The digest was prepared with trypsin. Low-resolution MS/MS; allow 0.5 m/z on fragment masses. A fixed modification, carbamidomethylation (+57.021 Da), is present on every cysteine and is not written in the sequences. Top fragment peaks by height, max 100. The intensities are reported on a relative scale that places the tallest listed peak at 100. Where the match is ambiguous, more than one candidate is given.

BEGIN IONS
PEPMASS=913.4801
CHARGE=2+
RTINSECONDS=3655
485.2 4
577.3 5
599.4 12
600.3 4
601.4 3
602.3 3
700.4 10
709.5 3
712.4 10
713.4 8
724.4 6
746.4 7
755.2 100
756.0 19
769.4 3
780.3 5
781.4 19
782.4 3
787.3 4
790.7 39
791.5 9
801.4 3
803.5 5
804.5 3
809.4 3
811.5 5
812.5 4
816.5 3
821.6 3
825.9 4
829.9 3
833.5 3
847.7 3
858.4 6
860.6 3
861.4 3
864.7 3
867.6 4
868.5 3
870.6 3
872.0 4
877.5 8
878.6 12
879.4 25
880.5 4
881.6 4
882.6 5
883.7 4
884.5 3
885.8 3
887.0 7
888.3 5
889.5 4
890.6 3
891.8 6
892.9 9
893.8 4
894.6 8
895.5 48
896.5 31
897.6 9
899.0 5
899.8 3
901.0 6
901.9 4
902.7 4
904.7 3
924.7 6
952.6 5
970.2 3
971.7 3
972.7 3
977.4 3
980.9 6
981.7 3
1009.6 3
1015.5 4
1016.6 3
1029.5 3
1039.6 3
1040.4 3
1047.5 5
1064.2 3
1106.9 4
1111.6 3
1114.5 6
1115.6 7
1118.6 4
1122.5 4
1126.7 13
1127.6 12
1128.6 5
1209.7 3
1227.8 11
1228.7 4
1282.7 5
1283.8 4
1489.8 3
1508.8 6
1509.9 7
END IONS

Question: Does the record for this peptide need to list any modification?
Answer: Negative.

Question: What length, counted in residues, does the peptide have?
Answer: It has 16 residues.

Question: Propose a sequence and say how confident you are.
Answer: VFAPEGVSDLVLNFYR (99%)

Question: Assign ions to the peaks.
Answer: 485.2 y3, 599.4 y4, 712.4 y5, 811.5 y6, 924.7 y7, 1039.6 y8, 1126.7 y9, 1282.7 y11, 1508.8 y13, 755.2 y13(2+), 790.7 y14(2+), 601.4 b6, 700.4 b7, 1015.5 b10, 1227.8 b12, 781.4 y14-18(2+), 769.4 b8-18, 1209.7 b12-18, 600.3 y4 13C, 1016.6 b10 13C, 1040.4 y8 13C, 1228.7 b12 13C, 1283.8 y11 13C, 1509.9 y13 13C

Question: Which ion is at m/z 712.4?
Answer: That peak, m/z 712.4, is y5: the last 5 residues (LNFYR), charge 1+.